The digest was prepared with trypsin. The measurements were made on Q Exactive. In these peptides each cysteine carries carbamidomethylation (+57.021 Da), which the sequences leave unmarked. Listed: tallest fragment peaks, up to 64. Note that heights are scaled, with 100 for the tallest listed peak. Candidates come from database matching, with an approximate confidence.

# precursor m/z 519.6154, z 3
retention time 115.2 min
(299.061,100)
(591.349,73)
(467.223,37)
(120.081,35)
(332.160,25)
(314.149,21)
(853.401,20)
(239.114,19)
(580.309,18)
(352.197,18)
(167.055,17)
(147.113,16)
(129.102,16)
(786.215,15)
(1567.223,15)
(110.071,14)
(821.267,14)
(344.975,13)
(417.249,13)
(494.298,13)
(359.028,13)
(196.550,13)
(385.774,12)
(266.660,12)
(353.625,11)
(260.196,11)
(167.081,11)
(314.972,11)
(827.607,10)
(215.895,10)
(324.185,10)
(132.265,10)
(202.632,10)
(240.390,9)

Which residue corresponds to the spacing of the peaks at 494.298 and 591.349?
The distance between the peaks is 97.051, which fits the residue mass of proline (P), 97.053.

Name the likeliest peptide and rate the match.
THLDLSGELPSFLK
Chance of being right: 0.99

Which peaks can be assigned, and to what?
591.349 = y5; 467.223 = b4; 120.081 = Imm-F; 332.160 = int PSF; 314.149 = int PSF-H2O; 853.401 = b8; 239.114 = b2; 580.309 = b5; 352.197 = b3; 147.113 = y1; 129.102 = y1-H2O; 110.071 = Imm-H; 494.298 = y4; 260.196 = y2

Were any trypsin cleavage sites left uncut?
Zero.

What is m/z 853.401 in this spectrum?
The ion b8 gives the peak at m/z 853.401; it corresponds to the first 8 residues (THLDLSGE), charge 1+.

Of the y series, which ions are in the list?
y1, y2, y4 and y5.

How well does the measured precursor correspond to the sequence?
The calculated m/z is 519.6155, so the error is -0.2 ppm.